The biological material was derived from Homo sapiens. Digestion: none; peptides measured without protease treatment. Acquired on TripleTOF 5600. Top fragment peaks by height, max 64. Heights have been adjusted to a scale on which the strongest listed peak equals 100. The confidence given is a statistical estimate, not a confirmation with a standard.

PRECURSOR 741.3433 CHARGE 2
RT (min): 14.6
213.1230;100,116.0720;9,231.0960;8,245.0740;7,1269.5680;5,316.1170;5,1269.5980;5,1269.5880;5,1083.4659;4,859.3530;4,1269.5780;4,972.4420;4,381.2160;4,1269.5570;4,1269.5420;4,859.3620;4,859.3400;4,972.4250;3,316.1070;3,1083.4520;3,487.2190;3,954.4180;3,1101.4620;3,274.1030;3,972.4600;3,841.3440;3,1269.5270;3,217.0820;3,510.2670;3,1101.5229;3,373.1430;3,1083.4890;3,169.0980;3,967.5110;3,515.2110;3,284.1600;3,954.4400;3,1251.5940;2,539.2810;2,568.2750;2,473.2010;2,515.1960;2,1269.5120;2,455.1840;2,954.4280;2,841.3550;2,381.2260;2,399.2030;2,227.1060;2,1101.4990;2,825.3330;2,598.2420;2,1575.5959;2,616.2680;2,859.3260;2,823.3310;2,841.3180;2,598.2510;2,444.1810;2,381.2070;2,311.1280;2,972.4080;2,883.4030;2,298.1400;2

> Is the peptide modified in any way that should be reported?
Modifications to report: none.

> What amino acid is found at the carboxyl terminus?
That is proline (P).

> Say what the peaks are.
116.0720 [y1]; 213.1230 [y2]; 284.1600 [y3]; 381.2160 [y4]; 245.0740 [b2]; 316.1170 [b3]; 444.1810 [b5]; 515.2110 [b6]; 616.2680 [b7]; 859.3400 [b10]; 972.4250 [b11]; 1101.4620 [b12]; 1269.5570 [b14]; 598.2510 [b7-H2O]; 841.3440 [b10-H2O]; 954.4180 [b11-H2O]; 1083.4520 [b12-H2O]; 217.0820 [a2]; 169.0980 [int PA]; 274.1030 [int TGD]; 298.1400 [int EPA]

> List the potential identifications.
1. DEAAGATGDAIEPAPP (0.99)

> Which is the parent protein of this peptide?
MARCKS-related protein (MARCKSL1, P49006), residues 55 to 70.

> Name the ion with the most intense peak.
The signal at m/z 213.1230 is annotated y2: the last 2 residues (PP), charge 1+.

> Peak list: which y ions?
y1, y2, y3 and y4.